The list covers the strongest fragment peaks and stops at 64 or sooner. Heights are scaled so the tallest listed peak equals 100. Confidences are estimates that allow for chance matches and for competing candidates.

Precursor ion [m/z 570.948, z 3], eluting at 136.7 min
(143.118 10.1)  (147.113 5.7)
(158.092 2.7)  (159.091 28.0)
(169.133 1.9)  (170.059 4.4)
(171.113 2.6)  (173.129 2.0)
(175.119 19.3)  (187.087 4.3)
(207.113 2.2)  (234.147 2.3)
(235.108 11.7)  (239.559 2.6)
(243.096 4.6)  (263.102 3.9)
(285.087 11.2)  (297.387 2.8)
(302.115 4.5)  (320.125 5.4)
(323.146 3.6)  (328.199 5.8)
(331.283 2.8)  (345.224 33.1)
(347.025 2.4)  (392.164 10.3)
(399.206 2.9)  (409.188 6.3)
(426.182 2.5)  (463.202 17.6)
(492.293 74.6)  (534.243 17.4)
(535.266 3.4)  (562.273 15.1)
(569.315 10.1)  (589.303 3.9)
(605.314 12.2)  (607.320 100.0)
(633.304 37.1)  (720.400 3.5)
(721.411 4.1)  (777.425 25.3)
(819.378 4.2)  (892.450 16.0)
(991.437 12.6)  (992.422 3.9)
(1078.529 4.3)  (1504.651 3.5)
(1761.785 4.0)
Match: APFM[+15.9949]AVWDGLDFGLR (firm)
Mods: oxidation on M4 | Monoisotopic mass: 1709.8236 Da | Intensity explained: 81% | Protein match: PhoD-like phosphatase metallophosphatase domain-containing protein (B9G79_07295, A0A1Z3N7J7) | Measured neutral mass: 1709.822 Da | Residues the ladder does not order: A1-M4, G13-L14
Peak assignments:
175.119,y1
345.224,y3
492.293,y4
607.320,y5
720.400,y6
777.425,y7
892.450,y8
1078.529,y9
589.303,y10 2+
463.202,b4
534.243,b5
633.304,b6
819.378,b7
991.437,b9
158.092,y1-NH3
328.199,y3-NH3
605.314,a6
143.118,AV-CO internal
171.113,AV internal
235.108,DF-CO internal
263.102,DF internal
302.115,WD internal
320.125,DFG internal
392.164,PFM[+15.9949] internal
159.091,W immonium

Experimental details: Sample conditions: organism: Bdellovibrio bacteriovorus; material: cells; extract: whole cell extract; method: Q Exactive, HCD, 120 min gradient. Proteolysis was carried out with trypsin. These are HCD spectra.